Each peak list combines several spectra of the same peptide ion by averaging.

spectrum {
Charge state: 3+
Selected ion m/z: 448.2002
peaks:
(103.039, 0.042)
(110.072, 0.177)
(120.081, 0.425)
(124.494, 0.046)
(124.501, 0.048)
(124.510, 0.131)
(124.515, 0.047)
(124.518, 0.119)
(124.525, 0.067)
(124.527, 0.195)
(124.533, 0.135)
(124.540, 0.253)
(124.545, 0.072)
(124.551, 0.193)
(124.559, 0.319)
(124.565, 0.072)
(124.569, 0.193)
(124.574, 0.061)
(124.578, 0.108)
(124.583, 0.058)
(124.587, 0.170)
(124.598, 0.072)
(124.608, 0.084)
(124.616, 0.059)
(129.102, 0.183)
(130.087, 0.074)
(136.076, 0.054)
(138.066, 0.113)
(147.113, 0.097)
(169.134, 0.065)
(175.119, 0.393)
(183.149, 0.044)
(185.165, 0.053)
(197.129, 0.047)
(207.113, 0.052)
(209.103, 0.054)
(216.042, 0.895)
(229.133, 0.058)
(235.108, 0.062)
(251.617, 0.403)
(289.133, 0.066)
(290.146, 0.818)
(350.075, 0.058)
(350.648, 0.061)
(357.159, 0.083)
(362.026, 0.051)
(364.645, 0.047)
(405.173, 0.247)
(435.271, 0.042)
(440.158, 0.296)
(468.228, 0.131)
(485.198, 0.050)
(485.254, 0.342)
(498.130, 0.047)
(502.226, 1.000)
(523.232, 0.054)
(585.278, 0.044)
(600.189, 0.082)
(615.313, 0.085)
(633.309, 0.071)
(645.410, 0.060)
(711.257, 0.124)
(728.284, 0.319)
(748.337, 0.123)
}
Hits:
* KC(+57.02)PVY(+79.97)LPDDR, probability 0.99
Chemical formula: C55H88N15O20PS
Intensity explained: 55%
Order not shown by the fragments: K1-C2, P3-V4
Identified fragments: y1 175.119 | y2 290.146 | y3 405.173 | y4 502.226 | y4^2+ 251.617 | y5 615.313 | b2 289.133 | b4 485.254 | b5 728.284 | b5^2+ 364.645 | y4-NH3 485.198 | b4-NH3 468.228 | b5-NH3 711.257 | internal-PV-CO 169.134 | internal-PV 197.129 | internal-C(+57.02)PV 357.159 | internal-PVY(+79.97) 440.158 | internal-C(+57.02)PVY(+79.97) 600.189 | Y immonium 136.076 | Y(ph) immonium 216.042

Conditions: This sample is of Escherichia coli origin. Ions fragmented via HCD.